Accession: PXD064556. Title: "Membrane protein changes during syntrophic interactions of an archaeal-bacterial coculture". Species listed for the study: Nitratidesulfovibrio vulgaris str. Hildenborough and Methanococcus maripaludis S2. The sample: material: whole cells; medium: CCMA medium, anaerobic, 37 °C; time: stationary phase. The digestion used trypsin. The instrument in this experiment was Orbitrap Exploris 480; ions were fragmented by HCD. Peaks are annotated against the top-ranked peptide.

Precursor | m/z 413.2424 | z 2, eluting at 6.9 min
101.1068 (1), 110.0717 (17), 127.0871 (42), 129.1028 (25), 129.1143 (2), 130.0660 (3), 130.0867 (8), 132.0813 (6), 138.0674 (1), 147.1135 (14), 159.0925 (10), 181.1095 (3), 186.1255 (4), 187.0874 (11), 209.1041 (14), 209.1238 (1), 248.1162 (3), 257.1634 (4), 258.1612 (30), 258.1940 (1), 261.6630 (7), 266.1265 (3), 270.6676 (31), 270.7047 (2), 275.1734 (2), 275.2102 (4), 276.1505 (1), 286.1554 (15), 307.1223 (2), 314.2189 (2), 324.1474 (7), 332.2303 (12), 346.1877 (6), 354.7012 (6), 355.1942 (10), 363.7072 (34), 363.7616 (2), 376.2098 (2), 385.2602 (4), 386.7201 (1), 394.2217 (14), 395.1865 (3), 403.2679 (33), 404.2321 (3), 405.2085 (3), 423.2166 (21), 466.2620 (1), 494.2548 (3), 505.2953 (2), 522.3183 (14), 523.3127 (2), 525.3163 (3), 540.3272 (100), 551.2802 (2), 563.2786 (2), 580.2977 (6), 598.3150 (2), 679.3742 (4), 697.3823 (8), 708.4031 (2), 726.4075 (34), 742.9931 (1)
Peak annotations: 147.11 -> y1 | 275.21 -> y2 | 332.23 -> y3 | 403.27 -> y4 | 540.33 -> y5 | 270.67 -> y5^2 | 726.41 -> y6 | 363.71 -> y6^2 | 286.16 -> b2 | 423.22 -> b3 | 494.25 -> b4 | 551.28 -> b5 | 679.37 -> b6 | 129.10 -> y1-H2O | 130.09 -> y1-NH3 | 314.22 -> y3-H2O | 385.26 -> y4-H2O | 355.19 -> y6-NH3^2 | 405.21 -> b3-H2O | 258.16 -> a2 | 466.26 -> a4 | 404.23 -> precursor-H2O^2 | 181.11 -> internal HA-CO | 186.13 -> internal GK | 209.10 -> internal HA | 257.16 -> internal AGK | 266.13 -> internal HAG | 324.15 -> internal WH | 394.22 -> internal HAGK | 395.19 -> internal WHA | 101.11 -> K immonium | 110.07 -> H immonium | 159.09 -> W immonium
Matches:
* VWHAGKK 0.99
Modified residues: none | Calculated monoisotopic mass: 824.4657 Da | Intensity explained: 76% | Bonds covered: 6 of 6 | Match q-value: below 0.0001 | Protein: Outer membrane protein OmpH, putative (DVU_2370, Q729I1) | Protein positions: 169-175